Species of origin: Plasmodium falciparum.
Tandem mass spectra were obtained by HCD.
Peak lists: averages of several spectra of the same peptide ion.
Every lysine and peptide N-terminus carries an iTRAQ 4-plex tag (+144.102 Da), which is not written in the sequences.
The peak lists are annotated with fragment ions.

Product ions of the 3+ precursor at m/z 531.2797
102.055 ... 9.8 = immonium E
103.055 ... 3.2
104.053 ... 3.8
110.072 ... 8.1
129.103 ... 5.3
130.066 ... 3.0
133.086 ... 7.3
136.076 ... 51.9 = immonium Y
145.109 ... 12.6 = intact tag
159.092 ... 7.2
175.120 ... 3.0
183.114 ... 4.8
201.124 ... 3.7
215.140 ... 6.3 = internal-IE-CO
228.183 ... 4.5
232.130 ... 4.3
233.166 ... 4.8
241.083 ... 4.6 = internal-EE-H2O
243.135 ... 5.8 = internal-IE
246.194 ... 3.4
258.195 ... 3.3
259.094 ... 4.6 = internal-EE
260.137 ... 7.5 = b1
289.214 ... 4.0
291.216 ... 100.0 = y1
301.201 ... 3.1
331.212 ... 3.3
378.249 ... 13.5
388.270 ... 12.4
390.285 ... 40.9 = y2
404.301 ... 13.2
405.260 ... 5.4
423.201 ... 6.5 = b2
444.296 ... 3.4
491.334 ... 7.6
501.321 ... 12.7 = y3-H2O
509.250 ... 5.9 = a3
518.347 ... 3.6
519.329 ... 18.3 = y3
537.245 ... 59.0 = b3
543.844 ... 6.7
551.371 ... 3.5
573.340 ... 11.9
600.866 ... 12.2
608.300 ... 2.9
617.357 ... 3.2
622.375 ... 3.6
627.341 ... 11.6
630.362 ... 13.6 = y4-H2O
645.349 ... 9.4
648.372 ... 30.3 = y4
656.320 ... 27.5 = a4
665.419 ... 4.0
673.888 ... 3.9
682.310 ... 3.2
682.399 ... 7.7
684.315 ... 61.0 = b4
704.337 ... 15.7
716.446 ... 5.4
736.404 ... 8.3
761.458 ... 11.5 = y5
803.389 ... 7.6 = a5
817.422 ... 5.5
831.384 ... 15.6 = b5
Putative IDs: {"DYNFFIEEVK": 0.99}
Molecular formula: C70[13C]6H110N14[15N]2O21 | Calculated mass: 1590.8173 Da | Order not shown by the fragments: none